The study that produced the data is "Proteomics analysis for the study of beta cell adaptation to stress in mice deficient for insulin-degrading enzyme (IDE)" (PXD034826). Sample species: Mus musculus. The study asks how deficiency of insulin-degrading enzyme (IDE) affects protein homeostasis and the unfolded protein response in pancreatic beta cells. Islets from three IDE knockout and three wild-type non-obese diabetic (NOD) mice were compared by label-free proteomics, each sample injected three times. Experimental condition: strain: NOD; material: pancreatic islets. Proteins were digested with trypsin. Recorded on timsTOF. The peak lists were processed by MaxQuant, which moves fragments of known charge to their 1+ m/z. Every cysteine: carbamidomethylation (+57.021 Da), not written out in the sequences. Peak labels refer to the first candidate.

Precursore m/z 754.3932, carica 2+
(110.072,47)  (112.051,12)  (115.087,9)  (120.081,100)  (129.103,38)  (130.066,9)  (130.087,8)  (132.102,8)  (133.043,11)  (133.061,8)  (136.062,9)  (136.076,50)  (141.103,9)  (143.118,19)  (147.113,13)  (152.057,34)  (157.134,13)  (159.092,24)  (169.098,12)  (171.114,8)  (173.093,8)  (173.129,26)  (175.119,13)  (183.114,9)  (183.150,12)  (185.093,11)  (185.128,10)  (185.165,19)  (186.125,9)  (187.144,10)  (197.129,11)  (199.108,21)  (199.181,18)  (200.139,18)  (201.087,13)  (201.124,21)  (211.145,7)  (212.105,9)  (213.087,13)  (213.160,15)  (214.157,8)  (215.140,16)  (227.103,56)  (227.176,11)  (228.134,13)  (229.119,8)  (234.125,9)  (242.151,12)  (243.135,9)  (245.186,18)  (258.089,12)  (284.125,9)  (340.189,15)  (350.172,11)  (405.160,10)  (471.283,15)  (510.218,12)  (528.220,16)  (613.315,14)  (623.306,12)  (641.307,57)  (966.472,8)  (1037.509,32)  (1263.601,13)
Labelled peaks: 132.10 y1 +I, 245.19 y2 +L, 471.28 y4 +PE, 528.22 b4, 641.31 b5 +L, 966.47 b8 +IPD, 1037.51 b9 +A, 1263.60 b11 +PE, 227.18 y2-H2O, 234.13 a2, 613.32 a5, 284.13 internal-PDA, 340.19 internal-PEL, 510.22 internal-PDAPE, 623.31 internal-PDAPEL, 110.07 immonium H, 120.08 immonium F
Assignment: NFEHLIPDAPELI [99%]
Formula: C70H106N16O21
Cleavages seen: 6 of 12
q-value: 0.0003
Specificity: one end was not made by the enzyme